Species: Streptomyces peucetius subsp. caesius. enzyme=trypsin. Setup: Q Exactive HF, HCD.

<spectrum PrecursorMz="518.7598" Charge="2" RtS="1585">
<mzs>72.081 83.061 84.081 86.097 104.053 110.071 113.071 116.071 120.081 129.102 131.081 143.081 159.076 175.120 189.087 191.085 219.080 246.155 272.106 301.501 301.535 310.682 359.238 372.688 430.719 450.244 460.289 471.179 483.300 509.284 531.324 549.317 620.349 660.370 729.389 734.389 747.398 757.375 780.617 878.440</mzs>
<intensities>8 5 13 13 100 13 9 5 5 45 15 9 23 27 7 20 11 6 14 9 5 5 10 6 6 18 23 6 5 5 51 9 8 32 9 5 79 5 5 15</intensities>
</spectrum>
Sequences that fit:
- ASMSEATLAR (secure, 99%)
Modified residues: none | Molecular formula: C41H73N13O16S | Theoretical neutral mass: 1035.5019 Da | Precursor error: +3.0 ppm | Cleavages seen: 8 of 9 | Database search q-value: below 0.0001 | Source protein: Crp/Fnr family transcriptional regulator (OGH68_20050, A0ABY6I947) | Protein positions: 24-33 | Stretches of unproven order: A1-S2
Assigned peaks: immonium L/I = 86.097; immonium M = 104.053; a2 = 131.081; b2 = 159.076; y1 = 175.120; internal-SM-CO = 191.085; internal-SM = 219.080; y2 = 246.155; b3-H2O = 272.106; y3 = 359.238; y8-H2O(2+) = 430.719; y4 = 460.289; y5 = 531.324; y6 = 660.370; y7-H2O = 729.389; y7 = 747.398; y8 = 878.440